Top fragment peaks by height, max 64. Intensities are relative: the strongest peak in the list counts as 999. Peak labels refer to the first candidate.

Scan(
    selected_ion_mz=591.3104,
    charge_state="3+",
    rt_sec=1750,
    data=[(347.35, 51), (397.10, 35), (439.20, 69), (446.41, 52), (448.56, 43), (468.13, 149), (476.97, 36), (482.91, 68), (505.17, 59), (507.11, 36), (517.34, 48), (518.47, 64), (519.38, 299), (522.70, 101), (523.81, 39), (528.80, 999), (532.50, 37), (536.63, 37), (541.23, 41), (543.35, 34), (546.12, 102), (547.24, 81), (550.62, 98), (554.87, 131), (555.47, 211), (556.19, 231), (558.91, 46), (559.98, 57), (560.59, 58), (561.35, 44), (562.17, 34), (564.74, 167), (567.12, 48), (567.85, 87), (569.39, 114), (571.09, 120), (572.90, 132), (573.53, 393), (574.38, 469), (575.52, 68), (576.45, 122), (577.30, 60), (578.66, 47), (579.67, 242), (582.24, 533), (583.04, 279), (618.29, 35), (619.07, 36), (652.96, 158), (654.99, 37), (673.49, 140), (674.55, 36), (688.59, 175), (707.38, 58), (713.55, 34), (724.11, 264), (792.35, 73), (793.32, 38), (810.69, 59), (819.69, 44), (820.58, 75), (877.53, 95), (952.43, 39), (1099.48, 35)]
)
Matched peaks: y3+ = 347.35, y4+ = 446.41, y5+ = 517.34, y6+ = 574.38, y7+ = 673.49, y8+ = 820.58, y9+ = 877.53, y14++ = 652.96, y15++ = 688.59, y16++ = 724.11, y17+++ = 528.80, b4+ = 397.10, b8+ = 707.38, b11+ = 952.43, b12+ = 1099.48, b12++ = 550.62, b16++ = 713.55, b7-H2O+ = 618.29, y6+ M+1 = 575.52, y7+ M+1 = 674.55
Assignment: TSHAAPAATSGFVGAVGHK[Label:13C(6)], 99%
Mods: a heavy SILAC label on K19
Molecular formula: C71[13C]6H120N24O24
Theoretical neutral mass: 1770.9109 Da
Intensity explained: 38%
Bonds covered: 12 of 18
Source protein: Peroxisomal multifunctional enzyme type 2 (Hsd17b4, P51660)
Location: 312-330
Protein's organism: Mus musculus
Order taken from the database: T1-S2, P6-A8, T9-S10, G17-K19

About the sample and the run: Derived from Mus musculus. The proteins underwent trypsin digestion. Acquisition was done on LTQ Orbitrap. Expect fragment mass errors of up to 0.5 m/z.